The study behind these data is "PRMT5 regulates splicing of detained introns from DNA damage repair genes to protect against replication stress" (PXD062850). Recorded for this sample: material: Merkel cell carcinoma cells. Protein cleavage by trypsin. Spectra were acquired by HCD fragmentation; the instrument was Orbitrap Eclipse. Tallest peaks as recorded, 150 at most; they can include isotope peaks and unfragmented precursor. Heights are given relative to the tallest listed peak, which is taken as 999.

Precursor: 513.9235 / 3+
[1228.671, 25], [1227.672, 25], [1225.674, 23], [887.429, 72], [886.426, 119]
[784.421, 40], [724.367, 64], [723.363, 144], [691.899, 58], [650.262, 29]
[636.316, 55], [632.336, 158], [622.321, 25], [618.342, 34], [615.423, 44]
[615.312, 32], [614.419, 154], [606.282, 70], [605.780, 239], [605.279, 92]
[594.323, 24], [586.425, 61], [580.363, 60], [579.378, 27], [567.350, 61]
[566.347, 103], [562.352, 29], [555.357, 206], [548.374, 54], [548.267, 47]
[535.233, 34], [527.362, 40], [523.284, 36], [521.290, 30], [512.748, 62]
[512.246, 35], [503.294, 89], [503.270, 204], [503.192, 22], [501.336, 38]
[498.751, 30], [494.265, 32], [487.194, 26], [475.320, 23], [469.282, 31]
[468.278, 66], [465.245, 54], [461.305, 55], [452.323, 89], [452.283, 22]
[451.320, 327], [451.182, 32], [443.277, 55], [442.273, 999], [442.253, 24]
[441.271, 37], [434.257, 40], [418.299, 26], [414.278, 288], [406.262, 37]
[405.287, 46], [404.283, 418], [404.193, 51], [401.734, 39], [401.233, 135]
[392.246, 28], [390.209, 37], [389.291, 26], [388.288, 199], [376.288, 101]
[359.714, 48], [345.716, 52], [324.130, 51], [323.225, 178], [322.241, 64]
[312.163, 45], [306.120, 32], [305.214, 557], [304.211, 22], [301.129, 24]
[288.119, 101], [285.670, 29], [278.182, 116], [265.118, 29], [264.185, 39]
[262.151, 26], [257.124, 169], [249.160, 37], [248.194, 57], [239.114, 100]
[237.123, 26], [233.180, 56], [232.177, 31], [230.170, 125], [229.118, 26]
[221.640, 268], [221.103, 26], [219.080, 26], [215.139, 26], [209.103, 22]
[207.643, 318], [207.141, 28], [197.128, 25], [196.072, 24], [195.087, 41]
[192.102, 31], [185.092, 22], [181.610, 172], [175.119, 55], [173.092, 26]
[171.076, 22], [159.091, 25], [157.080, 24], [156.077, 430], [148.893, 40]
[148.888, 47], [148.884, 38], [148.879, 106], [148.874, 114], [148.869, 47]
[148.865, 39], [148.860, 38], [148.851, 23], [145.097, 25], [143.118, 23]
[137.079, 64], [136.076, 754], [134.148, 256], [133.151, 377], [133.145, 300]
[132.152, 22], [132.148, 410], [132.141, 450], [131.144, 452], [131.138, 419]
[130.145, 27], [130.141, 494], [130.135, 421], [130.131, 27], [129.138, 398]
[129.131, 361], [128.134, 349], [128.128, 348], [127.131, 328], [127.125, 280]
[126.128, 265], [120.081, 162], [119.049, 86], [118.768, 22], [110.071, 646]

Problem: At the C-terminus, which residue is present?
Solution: H, histidine.

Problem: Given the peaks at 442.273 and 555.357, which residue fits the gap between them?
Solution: Measured gap 113.084 versus residue mass 113.084: a match to leucine or isoleucine (L/I).

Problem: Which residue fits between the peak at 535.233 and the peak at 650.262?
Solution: Observed difference: 115.029. Matching residue: aspartate (D). Residue mass: 115.027.

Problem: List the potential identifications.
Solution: [+304.2071]-HLYTADMFTH
Assignment confidence: firm
Lower-ranked matches: none in contention

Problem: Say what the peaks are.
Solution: 156.077 is y(1), 257.124 is y(2), 404.193 is y(3), 535.233 is y(4), 650.262 is y(5), 442.273 is b(1), 221.640 is b(1)^2, 555.357 is b(2), 278.182 is b(2)^2, 359.714 is b(3)^2, 503.270 is b(6)^2, 239.114 is y(2)-H2O, 401.233 is b(4)-H2O^2, 494.265 is b(6)-H2O^2, 414.278 is a(1), 527.362 is a(2), 145.097 is int(TA-CO), 173.092 is int(TA), 237.123 is int(YT-CO), 265.118 is int(YT), 288.119 is int(TAD), 451.182 is int(YTAD), 110.071 is imm(H), 120.081 is imm(F), 136.076 is imm(Y), 305.214 is tag ion, 126.128 is reporter ion, 127.125 is reporter ion, 127.131 is reporter ion, 128.128 is reporter ion, 128.134 is reporter ion, 129.131 is reporter ion, 129.138 is reporter ion, 130.131 is reporter ion, 130.135 is reporter ion, 130.141 is reporter ion, 130.145 is reporter ion, 131.138 is reporter ion, 131.144 is reporter ion, 132.141 is reporter ion, 132.148 is reporter ion, 132.152 is reporter ion, 133.145 is reporter ion, 133.151 is reporter ion, 134.148 is reporter ion, 137.079 is imm(Y) 13C, 157.080 is y(1) 13C, 401.734 is b(4)-H2O^2 13C, 443.277 is b(1) 13C